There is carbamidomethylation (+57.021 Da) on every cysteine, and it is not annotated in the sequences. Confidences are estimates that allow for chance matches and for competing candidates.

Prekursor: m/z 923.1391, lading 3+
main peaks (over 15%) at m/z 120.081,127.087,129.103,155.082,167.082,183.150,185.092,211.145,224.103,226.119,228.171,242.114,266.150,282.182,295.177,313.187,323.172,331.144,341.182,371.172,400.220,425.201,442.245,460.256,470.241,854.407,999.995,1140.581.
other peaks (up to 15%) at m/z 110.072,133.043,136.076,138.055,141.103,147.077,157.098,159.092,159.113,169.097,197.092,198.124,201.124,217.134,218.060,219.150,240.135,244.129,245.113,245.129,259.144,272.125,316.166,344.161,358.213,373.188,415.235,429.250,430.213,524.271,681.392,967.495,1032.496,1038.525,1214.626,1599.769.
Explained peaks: 425.201 y3 +KDY | 524.271 y4 +V | 854.407 y7 +GCL | 967.495 y8 +L | 1038.525 y9 +A | 1599.769 y16 | 999.995 y20(2+) | 1140.581 y23(2+) +PLA | 155.082 b2 +GP | 242.114 b3 +S | 341.182 b4 +V | 224.103 b3-H2O | 323.172 b4-H2O | 470.241 b5-H2O | 127.087 a2 | 313.187 a4 | 226.119 int. TAA-H2O | 244.129 int. TAA | 272.125 int. PSS | 282.182 int. PLA | 331.144 int. LGC | 358.213 int. FPL | 373.188 int. CLV | 400.220 int. PSSK | 429.250 int. FPLA | 430.213 int. GCLV | 120.081 immonium F | 133.043 immonium C(cam) | 136.076 immonium Y
What it could be:
#1 GPSVFPLAPSSKSTSGGTAALGCLVKDY (90%)
PTMs: only the fixed ones
Molecular formula: C122H195N31O40S
Precursor mass error: +2.0 ppm
Share of listed intensity explained: 53%
Backbone bonds with an ion: 11 of 27

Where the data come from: Organism of origin: Homo sapiens. HLA-DQ was affinity purified with anti-DQ antibody SPV-L3, and peptides were acid eluted and desalted on C18 tips. Analysis used nano-LC on a PepMap C18 15 cm column with a 45 min gradient, Q Exactive data-dependent MS/MS, and MaxQuant label-free quantification. Sample details: strain: EBV-transformed B-lymphoblastoid cell line; material: cells; medium: RPMI with 10% fetal calf serum; extract: HLA-DQ bound peptides, anti-DQ affinity purification and acid elution; method: nano-LC C18, Q Exactive data-dependent acquisition, positive mode. The technique used to fragment the peptides was HCD.